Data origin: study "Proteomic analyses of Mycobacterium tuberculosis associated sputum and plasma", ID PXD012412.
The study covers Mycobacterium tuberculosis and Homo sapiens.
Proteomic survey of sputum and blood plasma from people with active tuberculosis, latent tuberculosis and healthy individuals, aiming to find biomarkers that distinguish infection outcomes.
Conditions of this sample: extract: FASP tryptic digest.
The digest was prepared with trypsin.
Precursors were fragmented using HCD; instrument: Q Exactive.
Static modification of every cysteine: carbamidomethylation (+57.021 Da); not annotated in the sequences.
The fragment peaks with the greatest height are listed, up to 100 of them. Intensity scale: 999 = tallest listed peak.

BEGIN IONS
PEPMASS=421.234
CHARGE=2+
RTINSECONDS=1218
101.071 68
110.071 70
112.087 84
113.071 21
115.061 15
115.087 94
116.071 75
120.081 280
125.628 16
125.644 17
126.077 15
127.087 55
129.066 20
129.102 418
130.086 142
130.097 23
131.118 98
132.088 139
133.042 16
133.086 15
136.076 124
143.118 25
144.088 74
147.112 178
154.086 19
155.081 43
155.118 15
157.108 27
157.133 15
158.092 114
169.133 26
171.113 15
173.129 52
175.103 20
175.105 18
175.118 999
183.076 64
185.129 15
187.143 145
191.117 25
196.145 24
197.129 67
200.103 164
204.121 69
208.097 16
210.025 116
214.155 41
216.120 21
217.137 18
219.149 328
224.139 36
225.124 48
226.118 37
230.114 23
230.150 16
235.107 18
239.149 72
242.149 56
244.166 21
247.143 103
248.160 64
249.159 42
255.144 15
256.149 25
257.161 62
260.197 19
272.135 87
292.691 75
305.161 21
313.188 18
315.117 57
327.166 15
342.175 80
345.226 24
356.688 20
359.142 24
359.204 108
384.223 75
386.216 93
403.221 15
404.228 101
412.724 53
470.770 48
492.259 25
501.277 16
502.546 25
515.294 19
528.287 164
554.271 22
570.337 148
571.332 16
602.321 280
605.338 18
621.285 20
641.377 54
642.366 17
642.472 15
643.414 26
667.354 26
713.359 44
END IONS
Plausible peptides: {"RDPQGIR": 0.70}
Labelled peaks: 101.071 = immonium Q, 112.087 = immonium R-NH3, 157.108 = y1-H2O, 158.092 = y1-NH3, 175.118 = y1, 272.135 = b2, 345.226 = y3, 412.724 = precursor-NH3 2+, 554.271 = b5, 570.337 = y5, 667.354 = b6